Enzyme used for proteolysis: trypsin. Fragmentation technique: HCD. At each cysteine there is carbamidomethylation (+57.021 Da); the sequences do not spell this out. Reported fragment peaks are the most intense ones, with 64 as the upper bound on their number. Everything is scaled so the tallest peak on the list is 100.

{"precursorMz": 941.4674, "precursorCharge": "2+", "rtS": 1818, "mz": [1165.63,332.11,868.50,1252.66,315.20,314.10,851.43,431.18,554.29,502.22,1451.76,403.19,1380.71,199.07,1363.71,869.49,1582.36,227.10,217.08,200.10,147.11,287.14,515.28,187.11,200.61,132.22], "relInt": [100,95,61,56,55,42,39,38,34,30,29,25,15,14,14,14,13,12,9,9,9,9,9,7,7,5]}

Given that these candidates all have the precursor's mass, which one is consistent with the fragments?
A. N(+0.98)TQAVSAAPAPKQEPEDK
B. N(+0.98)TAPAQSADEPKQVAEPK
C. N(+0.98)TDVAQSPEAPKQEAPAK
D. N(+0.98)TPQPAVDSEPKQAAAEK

Answer: C (N(+0.98)TDVAQSPEAPKQEAPAK). Matched b and y ion counts: 2 for A, 2 for B, 12 for C and 2 for D.

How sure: firm
Fragment annotation: 147.11 [y(1)]; 199.07 [b(2)-H2O]; 200.10 [internal AQ]; 217.08 [b(2)]; 227.10 [internal PE]; 287.14 [internal AQS]; 314.10 [b(3)-H2O]; 315.20 [y(3)]; 332.11 [b(3)]; 403.19 [a(4)]; 431.18 [b(4)]; 502.22 [b(5)]; 515.28 [y(5)]; 554.29 [internal PKQEA]; 868.50 [y(8)]; 1165.63 [y(11)]; 1252.66 [y(12)]; 1363.71 [y(13)-NH3]; 1380.71 [y(13)]; 1451.76 [y(14)]